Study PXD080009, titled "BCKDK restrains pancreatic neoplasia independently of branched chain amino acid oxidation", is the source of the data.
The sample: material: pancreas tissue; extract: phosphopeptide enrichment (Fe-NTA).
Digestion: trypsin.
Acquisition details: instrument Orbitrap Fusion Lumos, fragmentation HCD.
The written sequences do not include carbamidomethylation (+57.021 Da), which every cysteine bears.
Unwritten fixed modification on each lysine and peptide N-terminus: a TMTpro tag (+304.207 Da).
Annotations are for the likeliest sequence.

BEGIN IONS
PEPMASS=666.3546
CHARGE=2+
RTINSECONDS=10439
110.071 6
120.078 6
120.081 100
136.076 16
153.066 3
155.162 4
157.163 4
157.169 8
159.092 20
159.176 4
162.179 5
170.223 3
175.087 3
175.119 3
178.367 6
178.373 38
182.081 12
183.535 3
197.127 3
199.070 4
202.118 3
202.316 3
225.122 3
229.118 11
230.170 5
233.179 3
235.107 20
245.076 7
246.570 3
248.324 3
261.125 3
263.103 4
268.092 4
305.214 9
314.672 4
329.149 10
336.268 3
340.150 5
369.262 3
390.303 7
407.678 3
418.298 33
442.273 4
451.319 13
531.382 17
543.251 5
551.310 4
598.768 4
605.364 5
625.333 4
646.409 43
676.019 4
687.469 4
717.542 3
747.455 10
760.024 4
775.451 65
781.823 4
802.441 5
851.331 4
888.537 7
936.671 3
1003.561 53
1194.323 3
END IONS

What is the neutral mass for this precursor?
Neutral mass = 2 × (m/z − 1.00728) = 1330.695 Da.

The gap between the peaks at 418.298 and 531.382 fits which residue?
gap=113.084; residue=leucine or isoleucine (L/I); residue mass=113.084

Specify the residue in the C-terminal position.
Tyrosine, symbol Y.

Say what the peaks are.
* 182.081 = y1 +Y
* 329.149 = y2 +F
* 418.298 = b1 +L
* 531.382 = b2 +L
* 646.409 = b3 +D
* 775.451 = b4 +E
* 888.537 = b5 +L
* 1003.561 = b6 +D
* 390.303 = a1
* 747.455 = a4
* 229.118 = internal-LD
* 235.107 = internal-DF-CO
* 245.076 = internal-DE
* 263.103 = internal-DF
* 120.081 = imm F
* 136.076 = imm Y
* 305.214 = tag ion

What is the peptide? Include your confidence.
LLDELDFY 99%

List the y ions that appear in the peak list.
y1 and y2.